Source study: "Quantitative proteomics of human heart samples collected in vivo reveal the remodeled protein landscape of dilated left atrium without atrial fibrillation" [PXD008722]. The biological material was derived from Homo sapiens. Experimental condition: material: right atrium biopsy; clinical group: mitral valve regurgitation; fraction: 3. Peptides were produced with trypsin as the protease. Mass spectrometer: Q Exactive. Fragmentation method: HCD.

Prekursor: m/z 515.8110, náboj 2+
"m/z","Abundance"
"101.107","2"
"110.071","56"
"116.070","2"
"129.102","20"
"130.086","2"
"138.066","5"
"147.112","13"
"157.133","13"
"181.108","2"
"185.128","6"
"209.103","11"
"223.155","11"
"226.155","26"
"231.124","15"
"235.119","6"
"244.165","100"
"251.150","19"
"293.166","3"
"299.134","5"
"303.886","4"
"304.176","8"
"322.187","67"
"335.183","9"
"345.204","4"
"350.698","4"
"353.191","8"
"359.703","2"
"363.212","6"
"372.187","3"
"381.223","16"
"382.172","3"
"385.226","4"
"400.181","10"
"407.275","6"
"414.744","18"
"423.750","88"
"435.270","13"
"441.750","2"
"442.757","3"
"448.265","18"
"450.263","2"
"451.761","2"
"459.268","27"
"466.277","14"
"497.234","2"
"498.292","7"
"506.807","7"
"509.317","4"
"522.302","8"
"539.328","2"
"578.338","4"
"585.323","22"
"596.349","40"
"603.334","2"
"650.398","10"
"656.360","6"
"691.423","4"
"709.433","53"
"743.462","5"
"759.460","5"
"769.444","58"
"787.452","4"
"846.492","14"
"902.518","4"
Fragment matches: 101.107: imm. K, 110.071: imm. H, 129.102: y1-H2O, 130.086: y1-NH3, 147.112: y1, 157.133: a2, 181.108: AH-CO internal, 185.128: b2, 209.103: AH internal, 223.155: HL-CO internal, 226.155: y2-H2O, 235.119: HP internal, 244.165: y2, 251.150: HL internal, 304.176: b3-H2O, 322.187: b3, 335.183: SKH-H2O internal, 353.191: SKH internal, 363.212: y3-H2O, 381.223: y3, 385.226: b7-H2O^2+, 407.275: a4, 414.744: y7-H2O^2+, 423.750: y7^2+, 435.270: b4, 442.757: b8^2+, 450.263: y8-H2O^2+, 459.268: y8^2+, 466.277: HLSK internal, 506.807: precursor-H2O^2+, 509.317: y4, 522.302: b5, 578.338: y5-H2O, 596.349: y5, 650.398: b6, 691.423: y6-H2O, 709.433: y6, 759.460: a7, 769.444: b7-H2O, 787.452: b7, 846.492: y7
Top hit: LAHLSKHPK (firm)
Monoisotopic mass: 1029.6083 Da
Mass error: -0.9 ppm
Cleavages seen: 8 of 8
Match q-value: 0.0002
Protein match: Creatine kinase M-type (CKM, P06732)
Location: 299-307
Protein's organism: Homo sapiens
Observed mass: 1029.607 Da